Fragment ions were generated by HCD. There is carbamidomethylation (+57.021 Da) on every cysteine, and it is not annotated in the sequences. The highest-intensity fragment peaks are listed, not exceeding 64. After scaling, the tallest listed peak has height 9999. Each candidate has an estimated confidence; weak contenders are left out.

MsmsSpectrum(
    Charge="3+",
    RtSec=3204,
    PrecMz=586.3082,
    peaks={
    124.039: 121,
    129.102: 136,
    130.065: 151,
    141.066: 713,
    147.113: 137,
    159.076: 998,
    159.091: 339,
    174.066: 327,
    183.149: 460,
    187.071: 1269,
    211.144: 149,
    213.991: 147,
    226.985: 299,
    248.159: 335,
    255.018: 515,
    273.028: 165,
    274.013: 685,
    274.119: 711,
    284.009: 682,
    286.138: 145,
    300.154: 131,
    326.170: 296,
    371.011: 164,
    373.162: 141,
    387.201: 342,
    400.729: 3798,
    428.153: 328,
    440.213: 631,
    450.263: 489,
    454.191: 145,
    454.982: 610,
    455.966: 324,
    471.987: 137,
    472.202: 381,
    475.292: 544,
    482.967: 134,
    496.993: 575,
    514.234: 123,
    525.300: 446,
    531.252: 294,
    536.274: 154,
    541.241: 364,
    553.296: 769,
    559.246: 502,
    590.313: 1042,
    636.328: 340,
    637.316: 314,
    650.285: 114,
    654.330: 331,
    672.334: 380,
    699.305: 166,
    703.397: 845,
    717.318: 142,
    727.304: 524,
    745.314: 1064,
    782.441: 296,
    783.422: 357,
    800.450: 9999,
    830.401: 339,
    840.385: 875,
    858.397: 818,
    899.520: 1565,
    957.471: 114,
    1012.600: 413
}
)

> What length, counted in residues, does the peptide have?
Number of residues: 16.

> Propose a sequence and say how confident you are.
GELGDSWIVPLDNLTK (very high)

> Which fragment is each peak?
- y1-H2O, 129.102
- y1, 147.113
- a2, 159.076
- Imm-W, 159.091
- PL-CO internal, 183.149
- b2, 187.071
- PL internal, 211.144
- y2, 248.159
- SW internal, 274.119
- LGD internal, 286.138
- b3, 300.154
- PLD internal, 326.170
- SWI internal, 387.201
- y7^2+, 400.729
- PLDN internal, 440.213
- y8^2+, 450.263
- b5-H2O, 454.191
- b5, 472.202
- y4, 475.292
- PLDNL internal, 553.296
- y5, 590.313
- y6, 703.397
- a7, 717.318
- b7-H2O, 727.304
- b7, 745.314
- y7-H2O, 782.441
- y7-NH3, 783.422
- y7, 800.450
- a8, 830.401
- b8-H2O, 840.385
- b8, 858.397
- y8, 899.520
- b9, 957.471
- y9, 1012.600